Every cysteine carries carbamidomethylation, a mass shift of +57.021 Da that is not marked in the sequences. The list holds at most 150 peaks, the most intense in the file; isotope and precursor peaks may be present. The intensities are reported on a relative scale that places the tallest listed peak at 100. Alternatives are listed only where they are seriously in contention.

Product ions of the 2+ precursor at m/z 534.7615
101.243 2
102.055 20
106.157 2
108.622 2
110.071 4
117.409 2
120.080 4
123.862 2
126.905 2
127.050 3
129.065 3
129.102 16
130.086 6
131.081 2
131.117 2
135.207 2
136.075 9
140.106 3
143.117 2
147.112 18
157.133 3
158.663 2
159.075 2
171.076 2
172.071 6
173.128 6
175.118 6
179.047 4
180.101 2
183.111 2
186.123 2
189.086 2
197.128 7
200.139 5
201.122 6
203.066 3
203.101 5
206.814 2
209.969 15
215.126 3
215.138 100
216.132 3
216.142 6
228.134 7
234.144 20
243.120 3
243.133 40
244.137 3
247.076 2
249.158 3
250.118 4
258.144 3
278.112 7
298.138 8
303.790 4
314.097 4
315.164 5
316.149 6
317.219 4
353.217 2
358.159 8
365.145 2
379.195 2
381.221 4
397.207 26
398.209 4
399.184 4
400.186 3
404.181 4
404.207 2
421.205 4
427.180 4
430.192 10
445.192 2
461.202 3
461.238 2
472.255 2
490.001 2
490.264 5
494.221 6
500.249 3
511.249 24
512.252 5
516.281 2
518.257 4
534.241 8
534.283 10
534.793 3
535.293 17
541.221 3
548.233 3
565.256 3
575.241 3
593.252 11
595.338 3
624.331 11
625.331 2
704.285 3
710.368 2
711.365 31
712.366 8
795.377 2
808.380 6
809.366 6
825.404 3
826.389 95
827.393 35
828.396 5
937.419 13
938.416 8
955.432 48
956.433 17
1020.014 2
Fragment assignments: 147.112 y1 +K; 234.144 y2 +S; 397.207 y3 +Y; 511.249 y4 +N; 624.331 y5 +L; 711.365 y6 +S; 826.389 y7 +D; 955.432 y8 +E; 243.133 b2 +LE; 358.159 b3 +D; 445.192 b4 +S; 129.102 y1-H2O; 130.086 y1-NH3; 216.132 y2-H2O; 379.195 y3-H2O; 494.221 y4-NH3; 808.380 y7-H2O; 809.366 y7-NH3; 937.419 y8-H2O; 427.180 b4-H2O; 215.138 a2; 173.128 internal-SL-CO; 183.111 internal-SL-H2O; 200.139 internal-LN-CO; 201.122 internal-SL; 203.066 internal-DS; 228.134 internal-LN; 250.118 internal-NY-CO; 278.112 internal-NY; 298.138 internal-DSL-H2O; 315.164 internal-SLN; 316.149 internal-DSL; 365.145 internal-NYS; 430.192 internal-DSLN; 102.055 imm E; 136.075 imm Y; 216.142 a2 isotope; 244.137 b2 isotope; 398.209 y3 isotope; 512.252 y4 isotope; 625.331 y5 isotope; 712.366 y6 isotope; 827.393 y7 isotope; 828.396 y7 2nd isotope; 938.416 y8-H2O isotope; 956.433 y8 isotope
Shortlist:
1. LEDSLNYSK | 0.99
Mods: none
Theoretical neutral mass: 1067.5135 Da
Intensity explained: 73%
Bond coverage: 8 of 8
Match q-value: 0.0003
Source protein: Leukocyte elastase inhibitor-like (LOC116293968, A0A6P8HXD8)
Position in protein: 283-291
Order not fixed by the main ion series: none

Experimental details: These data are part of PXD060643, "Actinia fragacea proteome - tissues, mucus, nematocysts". The specimen is from Actinia fragacea. The digestion used trypsin. Fragmentation was carried out by HCD, with Q Exactive HF as the instrument.